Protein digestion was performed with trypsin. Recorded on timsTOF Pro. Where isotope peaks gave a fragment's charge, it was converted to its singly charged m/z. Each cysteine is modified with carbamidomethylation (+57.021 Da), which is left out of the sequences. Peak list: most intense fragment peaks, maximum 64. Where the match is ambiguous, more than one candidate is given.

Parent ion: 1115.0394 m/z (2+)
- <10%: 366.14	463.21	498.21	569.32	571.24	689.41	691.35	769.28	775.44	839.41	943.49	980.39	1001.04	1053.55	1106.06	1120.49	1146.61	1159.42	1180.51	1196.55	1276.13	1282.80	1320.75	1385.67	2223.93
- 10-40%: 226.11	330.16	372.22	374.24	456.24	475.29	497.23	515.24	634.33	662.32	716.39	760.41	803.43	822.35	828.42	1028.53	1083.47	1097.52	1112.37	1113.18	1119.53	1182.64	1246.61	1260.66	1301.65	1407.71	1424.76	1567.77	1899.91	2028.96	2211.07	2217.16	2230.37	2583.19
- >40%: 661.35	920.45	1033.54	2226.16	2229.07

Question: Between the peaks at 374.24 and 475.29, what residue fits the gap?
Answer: The step is 101.05; threonine (T) has residue mass 101.05 and matches it.

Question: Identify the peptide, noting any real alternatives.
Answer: SIEQGFCFNILCVGETGIGK
ID confidence: 0.99
Alternative assignments: none close

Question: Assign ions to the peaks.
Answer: 374.24 y4, 475.29 y5, 661.35 y7, 760.41 y8, 920.45 y9, 1033.54 y10, 1146.61 y11, 1260.66 y12, 1407.71 y13, 1567.77 y14, 1899.91 y17, 2028.96 y18, 330.16 b3, 515.24 b5, 662.32 b6, 822.35 b7, 1083.47 b9, 1196.55 b10, 497.23 b5-18, 498.21 b5-17, 2229.07 prec